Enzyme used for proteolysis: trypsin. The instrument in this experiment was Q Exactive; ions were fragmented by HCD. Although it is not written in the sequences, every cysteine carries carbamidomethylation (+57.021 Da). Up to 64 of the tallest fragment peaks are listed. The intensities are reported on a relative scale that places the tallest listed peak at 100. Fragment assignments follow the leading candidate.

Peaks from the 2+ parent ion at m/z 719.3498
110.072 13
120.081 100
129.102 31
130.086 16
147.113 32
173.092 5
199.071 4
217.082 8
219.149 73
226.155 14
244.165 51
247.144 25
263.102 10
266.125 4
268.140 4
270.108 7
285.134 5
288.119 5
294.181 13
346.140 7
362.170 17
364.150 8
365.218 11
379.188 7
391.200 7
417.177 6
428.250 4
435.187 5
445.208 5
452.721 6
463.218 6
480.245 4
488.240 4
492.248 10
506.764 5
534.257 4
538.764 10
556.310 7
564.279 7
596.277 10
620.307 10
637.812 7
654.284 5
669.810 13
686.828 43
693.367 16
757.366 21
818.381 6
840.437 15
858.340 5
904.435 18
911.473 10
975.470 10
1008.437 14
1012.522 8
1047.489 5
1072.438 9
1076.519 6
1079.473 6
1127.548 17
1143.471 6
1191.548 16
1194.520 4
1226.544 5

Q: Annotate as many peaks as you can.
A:
| m/z | ion |
|---|---|
| 120.081 | F immonium |
| 219.149 | a2 |
| 244.165 | y2 |
| 147.113 | y1 |
| 129.102 | y1-18 |
| 247.144 | b2 |
| 757.366 | y6 |
| 904.435 | y7 |
| 1127.548 | y10-64 |
| 362.170 | b3 |
| 130.086 | y1-17 |
| 693.367 | y6-64 |
| 1191.548 | y10 |
| 840.437 | y7-64 |
| 226.155 | y2-18 |
| 669.810 | y11^2 |
| 110.072 | H immonium |
| 620.307 | y5 |
| 911.473 | y8-64 |
| 492.248 | y4 |
| 263.102 | internal FD |
| 596.277 | y10^2 |
| 538.764 | y9^2 |
| 975.470 | y8 |
| 217.082 | internal DT |
| 364.150 | internal FDT |
| 1012.522 | y9-64 |
| 637.812 | y11-64^2 |
| 270.108 | internal DTA-18 |
| 346.140 | internal FDT-18 |
| 391.200 | y3 |
| 556.310 | y5-64 |
| 564.279 | y10-64^2 |
| 379.188 | y6^2 |
| 1076.519 | y9 |
| 818.381 | b7 |
| 463.218 | b4 |
| 452.721 | y7^2 |
| 506.764 | y9-64^2 |
| 435.187 | internal FDTA |
| 288.119 | internal DTA |
| 285.134 | internal FH |
| 173.092 | internal TA |
| 1047.489 | b9 |
| 445.208 | b4-18 |
| 266.125 | internal HQ |
| 199.071 | internal DT-18 |
| 488.240 | y8^2 |
| 534.257 | b5 |
| 428.250 | y4-64 |
| 1194.520 | b10 |

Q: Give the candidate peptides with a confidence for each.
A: VFDTAFHQTM(ox)PK
Match confidence: 0.99
Other possibilities: none close

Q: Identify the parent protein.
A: Acetate kinase (ackA, L7VPA4, Thermoclostridium stercorarium), residues 145 to 156.

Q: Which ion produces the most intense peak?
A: m/z 120.081 is due to F immonium, that is, the immonium ion of phenylalanine.